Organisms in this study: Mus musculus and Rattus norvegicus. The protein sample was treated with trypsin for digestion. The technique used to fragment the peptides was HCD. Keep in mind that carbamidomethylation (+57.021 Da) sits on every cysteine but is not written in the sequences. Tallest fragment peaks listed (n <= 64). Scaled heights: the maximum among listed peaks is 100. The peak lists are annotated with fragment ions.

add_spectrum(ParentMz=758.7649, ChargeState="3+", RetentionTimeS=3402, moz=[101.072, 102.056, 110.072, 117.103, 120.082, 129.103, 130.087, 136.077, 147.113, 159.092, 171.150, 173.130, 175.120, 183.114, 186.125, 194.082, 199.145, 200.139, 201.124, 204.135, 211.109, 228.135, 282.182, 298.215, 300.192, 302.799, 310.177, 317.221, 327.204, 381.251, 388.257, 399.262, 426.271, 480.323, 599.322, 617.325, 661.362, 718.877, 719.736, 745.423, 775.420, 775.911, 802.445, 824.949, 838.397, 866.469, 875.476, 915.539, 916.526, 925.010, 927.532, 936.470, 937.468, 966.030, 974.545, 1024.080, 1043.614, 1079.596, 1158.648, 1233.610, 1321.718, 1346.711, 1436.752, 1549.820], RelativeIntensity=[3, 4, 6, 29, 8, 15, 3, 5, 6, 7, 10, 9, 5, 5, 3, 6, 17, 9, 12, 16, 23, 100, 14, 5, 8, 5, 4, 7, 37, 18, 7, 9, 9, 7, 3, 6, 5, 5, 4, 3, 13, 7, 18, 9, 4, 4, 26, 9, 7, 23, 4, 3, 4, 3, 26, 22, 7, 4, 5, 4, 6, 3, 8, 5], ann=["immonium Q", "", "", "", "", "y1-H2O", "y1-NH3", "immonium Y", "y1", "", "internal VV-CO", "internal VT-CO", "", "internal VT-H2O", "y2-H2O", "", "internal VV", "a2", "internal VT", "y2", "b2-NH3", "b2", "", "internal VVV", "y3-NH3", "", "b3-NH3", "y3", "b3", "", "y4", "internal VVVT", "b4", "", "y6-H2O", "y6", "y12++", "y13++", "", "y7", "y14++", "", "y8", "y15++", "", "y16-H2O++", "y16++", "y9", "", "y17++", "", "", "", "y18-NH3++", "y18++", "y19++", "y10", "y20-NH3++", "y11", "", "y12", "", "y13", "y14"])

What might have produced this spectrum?
VQVVVTVLDYDKIGKNDAIGK - 0.99

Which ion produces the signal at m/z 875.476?
m/z 875.476 is y16++: the last 16 residues (TVLDYDKIGKNDAIGK), charge 2+.

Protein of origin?
Synaptotagmin-1 (Syt1, P46096, Mus musculus), residues 355 to 375 (shared; other genes: 1).